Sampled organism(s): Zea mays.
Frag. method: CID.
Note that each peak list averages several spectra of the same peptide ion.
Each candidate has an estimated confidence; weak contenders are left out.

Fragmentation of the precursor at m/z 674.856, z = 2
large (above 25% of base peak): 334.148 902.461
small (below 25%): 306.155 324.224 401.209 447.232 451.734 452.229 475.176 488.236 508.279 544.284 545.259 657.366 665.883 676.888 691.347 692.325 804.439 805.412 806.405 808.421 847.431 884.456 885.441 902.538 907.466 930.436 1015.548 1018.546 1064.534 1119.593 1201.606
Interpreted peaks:
m/z 401.209: y3 +PER
m/z 488.236: y4 +S
m/z 545.259: y5 +G
m/z 692.325: y6 +F
m/z 805.412: y7 +L
m/z 902.461: y8 +P
m/z 451.734: y8(2+)
m/z 1015.548: y9 +L
m/z 508.279: y9(2+)
m/z 1201.606: y10 +W
m/z 334.148: b2 +FW
m/z 447.232: b3 +L
m/z 544.284: b4 +P
m/z 657.366: b5 +L
m/z 804.439: b6 +F
m/z 884.456: y8-H2O
m/z 885.441: y8-NH3
m/z 306.155: a2
m/z 324.224: int. LPL
m/z 452.229: y8(2+) iso1
m/z 806.405: y7 iso1
Leading candidate: FWLPLFGSPER (prob. 99%)
Modified residues: none | Chemical formula: C67H93N15O15 | Calculated monoisotopic mass: 1347.6976 Da | Backbone bonds with an ion: 8 of 10